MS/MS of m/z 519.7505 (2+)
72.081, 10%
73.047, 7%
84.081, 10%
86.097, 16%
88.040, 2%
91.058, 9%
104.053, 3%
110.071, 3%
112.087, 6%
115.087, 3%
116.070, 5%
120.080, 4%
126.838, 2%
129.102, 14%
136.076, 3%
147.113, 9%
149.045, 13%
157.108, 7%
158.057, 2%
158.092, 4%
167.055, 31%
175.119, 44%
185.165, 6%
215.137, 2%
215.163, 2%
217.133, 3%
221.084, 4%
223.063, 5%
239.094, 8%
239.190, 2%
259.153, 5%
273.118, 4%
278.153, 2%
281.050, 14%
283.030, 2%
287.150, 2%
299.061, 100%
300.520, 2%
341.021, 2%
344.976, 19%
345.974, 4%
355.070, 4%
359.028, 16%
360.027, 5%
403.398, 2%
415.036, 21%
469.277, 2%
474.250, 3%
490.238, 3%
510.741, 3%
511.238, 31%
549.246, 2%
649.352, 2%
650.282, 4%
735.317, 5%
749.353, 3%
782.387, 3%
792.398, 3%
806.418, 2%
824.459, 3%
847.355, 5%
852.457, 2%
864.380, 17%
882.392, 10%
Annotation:
175.119 y1
511.238 p-17^2
864.380 b6
72.081 Imm-V
882.392 y6
157.108 y1-18
112.087 Imm-R-17
735.317 y5
847.355 b6-17
120.080 Imm-F
273.118 y2-17
158.092 y1-17
650.282 b4
749.353 b5
510.741 p-18^2
549.246 y4
88.040 Imm-D
287.150 b2-17
Best candidate: RFWC(cam)VDR 99%
Modifications: carbamidomethylation on C4
Molecular formula: C46H67N15O11S
Theoretical neutral mass: 1037.4865 Da
Matched intensity: 30%
Taxon: Bacillus atrophaeus
Observed mass: 1037.486 Da

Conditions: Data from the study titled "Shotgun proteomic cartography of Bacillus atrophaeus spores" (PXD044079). Derived from Bacillus atrophaeus ATCC 9372. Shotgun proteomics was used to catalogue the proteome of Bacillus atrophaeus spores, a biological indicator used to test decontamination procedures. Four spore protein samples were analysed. Conditions of this sample: strain: ATCC 9372; material: spores; extract: SDS-PAGE single band, trypsin digest. The proteins had been digested by trypsin. Instrument: Q Exactive HF.